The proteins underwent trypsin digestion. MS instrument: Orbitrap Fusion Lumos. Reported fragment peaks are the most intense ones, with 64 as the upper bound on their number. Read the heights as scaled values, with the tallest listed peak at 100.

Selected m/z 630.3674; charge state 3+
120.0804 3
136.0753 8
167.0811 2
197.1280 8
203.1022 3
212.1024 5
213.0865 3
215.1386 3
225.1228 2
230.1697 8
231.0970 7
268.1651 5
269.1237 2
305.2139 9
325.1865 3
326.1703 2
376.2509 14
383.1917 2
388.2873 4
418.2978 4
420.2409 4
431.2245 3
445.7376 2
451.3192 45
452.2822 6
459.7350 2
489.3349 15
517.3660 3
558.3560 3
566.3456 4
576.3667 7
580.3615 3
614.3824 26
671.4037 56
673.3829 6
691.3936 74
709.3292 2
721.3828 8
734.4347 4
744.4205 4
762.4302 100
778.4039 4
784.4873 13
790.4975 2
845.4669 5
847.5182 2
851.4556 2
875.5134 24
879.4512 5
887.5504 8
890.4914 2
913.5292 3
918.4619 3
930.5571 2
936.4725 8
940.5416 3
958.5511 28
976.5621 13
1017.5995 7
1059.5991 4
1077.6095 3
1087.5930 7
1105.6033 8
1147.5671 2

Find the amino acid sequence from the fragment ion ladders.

From precursor m/z 630.3674 and charge 3+, the neutral mass comes to 1888.080 Da.

The y series is read from the C-terminus and starts from water plus a proton (19.018):
y1 451.3192: +432.3014 = K(+304.21)
y2 614.3824: +163.0632 = Y
y3 671.4037: +57.0213 = G
y4 784.4873: +113.0836 = L/I
y5 913.5292: +129.0419 = E
Spacing between the final y ion and MH+: 975.56 = residues not identified by this step

b ladder, starting at 1.007 for a proton, read from the N-terminus:
b1 376.2509: +375.2436 = A with the terminal +304.21
b2 489.3349: +113.0840 = L/I
b3 576.3667: +87.0318 = S
b4 691.3936: +115.0269 = D
b5 762.4302: +71.0366 = A
b6 875.5134: +113.0832 = L/I
b7 976.5621: +101.0487 = T
b8 1105.6033: +129.0412 = E

The peptide comes out as [TMTpro]-ALSDALTELGYK[TMTpro], calculated mass 1888.080 Da. Telling L from I takes more than these masses.

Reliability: 0.99
Assigned peaks: 136.0753 is imm. Y, 197.1280 is int LT-H2O, 203.1022 is int TE-CO, 213.0865 is int TE-H2O, 215.1386 is int LT, 231.0970 is int TE, 305.2139 is whole tag, 376.2509 is b(1), 451.3192 is y(1), 489.3349 is b(2), 558.3560 is b(3)-H2O, 576.3667 is b(3), 614.3824 is y(2), 671.4037 is y(3), 673.3829 is b(4)-H2O, 691.3936 is b(4), 734.4347 is a(5), 744.4205 is b(5)-H2O, 762.4302 is b(5), 784.4873 is y(4), 847.5182 is a(6), 875.5134 is b(6), 913.5292 is y(5), 958.5511 is b(7)-H2O, 976.5621 is b(7), 1077.6095 is a(8), 1087.5930 is b(8)-H2O, 1105.6033 is b(8)